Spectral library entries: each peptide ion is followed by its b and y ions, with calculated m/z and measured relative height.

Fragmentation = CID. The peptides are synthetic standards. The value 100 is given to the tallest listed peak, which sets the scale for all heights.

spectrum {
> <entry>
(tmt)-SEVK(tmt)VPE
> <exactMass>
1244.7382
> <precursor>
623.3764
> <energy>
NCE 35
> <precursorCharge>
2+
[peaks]
245.113	5 = y2,
317.202	2 = b1,
446.245	11 = b2,
451.789	48 = b4^2+,
501.323	100 = b5^2+,
545.313	7 = b3,
549.850	4 = b6^2+,
701.440	5 = y4,
800.508	7 = y5,
902.571	4 = b4,
929.551	3 = y6,
1001.640	7 = b5
}

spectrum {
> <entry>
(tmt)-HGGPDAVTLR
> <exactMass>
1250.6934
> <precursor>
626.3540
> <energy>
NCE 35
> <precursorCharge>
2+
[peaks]
347.180	2 = b5^2+,
367.229	12 = b1,
382.698	4 = b6^2+,
389.251	2 = y3,
424.251	4 = b2,
432.232	1 = b7^2+,
481.272	7 = b3,
482.756	2 = b8^2+,
488.319	3 = y4,
539.298	1 = b9^2+,
559.356	100 = y5,
578.325	3 = b4,
674.383	5 = y6,
693.352	84 = b5,
764.389	5 = b6,
771.436	4 = y7,
828.457	4 = y8,
863.457	5 = b7,
885.479	22 = y9,
964.505	1 = b8,
1077.589	4 = b9
}

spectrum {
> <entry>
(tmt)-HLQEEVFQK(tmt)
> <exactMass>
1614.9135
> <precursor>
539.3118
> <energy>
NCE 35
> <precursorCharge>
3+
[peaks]
252.671	5 = y2^2+,
304.690	4 = b3^2+,
326.205	28 = y3^2+,
367.229	3 = b1,
369.211	8 = b4^2+,
375.739	5 = y4^2+,
376.276	49 = y1,
433.732	70 = b5^2+,
440.260	1 = y5^2+,
480.313	3 = b2,
483.266	100 = b6^2+,
504.334	58 = y2,
556.801	33 = b7^2+,
608.372	6 = b3,
620.830	51 = b8^2+,
651.403	66 = y3,
737.414	3 = b4,
750.471	7 = y4,
866.457	12 = b5,
879.514	1 = y5,
965.525	22 = b6,
1112.594	3 = b7
}

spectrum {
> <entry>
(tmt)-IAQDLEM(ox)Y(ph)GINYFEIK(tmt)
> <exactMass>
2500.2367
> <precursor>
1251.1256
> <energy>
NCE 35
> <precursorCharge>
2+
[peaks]
376.276	31 = y1,
414.291	11 = b2,
489.360	24 = y2,
542.350	16 = b3,
606.845	1 = y8^2+,
618.402	23 = y3,
657.377	100 = b4,
728.360	5 = y9^2+,
765.471	27 = y4,
770.461	30 = b5,
801.877	13 = y10^2+,
866.399	2 = y11^2+,
899.504	58 = b6,
922.941	3 = y12^2+,
928.534	33 = y5,
980.454	3 = y13^2+,
1042.577	50 = y6,
1044.484	8 = y14^2+,
1046.539	9 = b7,
1080.002	7 = y15^2+,
1155.661	20 = y7,
1212.683	66 = y8,
1289.569	16 = b8,
1346.590	10 = b9,
1455.712	15 = y9,
1459.674	23 = b10,
1573.717	17 = b11,
1602.748	17 = y10,
1731.790	2 = y11,
1736.780	8 = b12,
1844.874	33 = y12,
1883.849	13 = b13,
1959.901	10 = y13
}

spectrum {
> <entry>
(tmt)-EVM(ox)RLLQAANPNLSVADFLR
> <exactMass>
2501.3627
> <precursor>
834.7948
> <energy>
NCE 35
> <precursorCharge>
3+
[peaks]
435.271	33 = y3,
558.326	11 = b7^2+,
629.363	22 = b9^2+,
686.384	67 = b10^2+,
791.932	22 = b12^2+,
807.436	100 = y7,
1034.563	67 = y9,
1131.616	44 = y10,
1164.633	11 = b19^2+
}

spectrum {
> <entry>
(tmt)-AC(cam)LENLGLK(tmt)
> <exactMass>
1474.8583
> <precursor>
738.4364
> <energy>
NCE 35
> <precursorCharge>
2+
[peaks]
301.207	21 = b1,
376.276	57 = y1,
461.238	32 = b2,
489.360	21 = y2,
508.321	1 = y7^2+,
546.381	100 = y3,
574.322	23 = b3,
659.465	41 = y4,
703.365	69 = b4,
773.508	58 = y5,
817.408	51 = b5,
902.551	49 = y6,
930.492	56 = b6,
987.513	33 = b7,
1015.635	28 = y7,
1100.597	42 = b8,
1175.666	36 = y8
}

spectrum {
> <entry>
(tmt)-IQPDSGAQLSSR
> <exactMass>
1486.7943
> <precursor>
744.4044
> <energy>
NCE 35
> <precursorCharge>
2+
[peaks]
262.151	1 = y2,
331.185	2 = y6^2+,
343.254	32 = b1,
349.183	2 = y3,
462.267	5 = y4,
471.313	56 = b2,
573.281	1 = y11^2+,
590.326	3 = y5,
661.363	2 = y6,
683.393	76 = b4,
718.384	11 = y7,
770.425	3 = b5,
805.416	100 = y8,
827.446	7 = b6,
898.483	8 = b7,
920.443	8 = y9,
1017.496	76 = y10,
1026.542	12 = b8,
1139.626	11 = b9,
1145.555	25 = y11,
1226.658	4 = b10,
1313.690	3 = b11
}

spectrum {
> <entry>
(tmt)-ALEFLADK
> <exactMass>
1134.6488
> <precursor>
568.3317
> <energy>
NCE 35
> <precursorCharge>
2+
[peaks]
262.140	36 = y2,
297.168	4 = y5^2+,
301.207	13 = b1,
333.177	33 = y3,
414.291	14 = b2,
446.261	10 = y4,
543.334	58 = b3,
593.329	26 = y5,
690.402	100 = b4,
722.372	4 = y6,
803.486	94 = b5,
835.456	4 = y7,
874.524	87 = b6,
989.551	84 = b7
}

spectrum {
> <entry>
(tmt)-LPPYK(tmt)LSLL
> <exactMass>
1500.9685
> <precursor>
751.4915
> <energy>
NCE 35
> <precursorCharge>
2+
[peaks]
343.254	38 = b1,
440.307	2 = b2,
529.344	5 = b5^2+,
531.842	5 = y7^2+,
580.368	92 = y8^2+,
585.886	6 = b6^2+,
629.402	16 = b7^2+,
685.944	22 = b8^2+,
700.423	1 = b4,
802.560	2 = y5,
965.623	2 = y6,
1062.676	6 = y7,
1159.729	100 = y8
}

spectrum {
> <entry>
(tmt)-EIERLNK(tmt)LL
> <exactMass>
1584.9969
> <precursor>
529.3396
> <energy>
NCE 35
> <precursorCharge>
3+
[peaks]
245.186	2 = y2,
358.747	3 = y4^2+,
359.213	10 = b1,
379.224	14 = b4^2+,
472.297	34 = b2,
493.340	25 = y6^2+,
557.861	3 = y7^2+,
601.339	19 = b3,
602.444	15 = y3,
614.403	27 = y8^2+,
671.416	2 = b7^2+,
716.487	100 = y4,
727.958	2 = b8^2+,
829.571	10 = y5
}